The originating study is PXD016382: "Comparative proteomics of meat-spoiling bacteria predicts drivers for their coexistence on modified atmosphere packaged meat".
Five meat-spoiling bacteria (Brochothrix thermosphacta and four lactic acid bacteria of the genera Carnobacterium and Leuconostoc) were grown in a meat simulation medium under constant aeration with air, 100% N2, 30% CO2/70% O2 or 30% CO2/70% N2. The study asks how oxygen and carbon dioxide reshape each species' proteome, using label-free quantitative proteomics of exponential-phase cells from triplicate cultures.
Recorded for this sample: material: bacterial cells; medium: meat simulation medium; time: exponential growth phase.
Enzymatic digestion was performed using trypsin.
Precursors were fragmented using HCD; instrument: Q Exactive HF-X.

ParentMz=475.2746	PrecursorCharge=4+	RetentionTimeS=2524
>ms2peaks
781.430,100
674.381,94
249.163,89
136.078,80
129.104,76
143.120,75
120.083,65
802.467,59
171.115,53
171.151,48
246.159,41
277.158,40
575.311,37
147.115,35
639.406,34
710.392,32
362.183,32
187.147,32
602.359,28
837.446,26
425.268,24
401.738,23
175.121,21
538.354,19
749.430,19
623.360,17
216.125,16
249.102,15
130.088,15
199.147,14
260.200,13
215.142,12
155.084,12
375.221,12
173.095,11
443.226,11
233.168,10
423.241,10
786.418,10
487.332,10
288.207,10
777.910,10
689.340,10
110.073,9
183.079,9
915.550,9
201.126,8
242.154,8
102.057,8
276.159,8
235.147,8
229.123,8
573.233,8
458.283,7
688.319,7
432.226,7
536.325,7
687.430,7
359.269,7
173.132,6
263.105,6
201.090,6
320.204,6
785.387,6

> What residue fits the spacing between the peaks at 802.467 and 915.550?
Observed 113.083, residue mass 113.084, matched to leucine or isoleucine (L/I).

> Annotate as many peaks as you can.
{"102.057": "immonium E", "110.073": "immonium H", "136.078": "immonium Y", "171.151": "a2", "175.121": "y1", "199.147": "b2", "288.207": "y2", "320.204": "y5 2+", "401.738": "y6 2+", "425.268": "y3", "458.283": "y7 2+", "538.354": "y4", "639.406": "y5", "777.910": "y13-NH3 2+", "786.418": "y13 2+", "802.467": "y6", "915.550": "y7"}

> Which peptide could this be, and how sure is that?
VVKPTENNTIYTLHLR
Probability correct: 0.99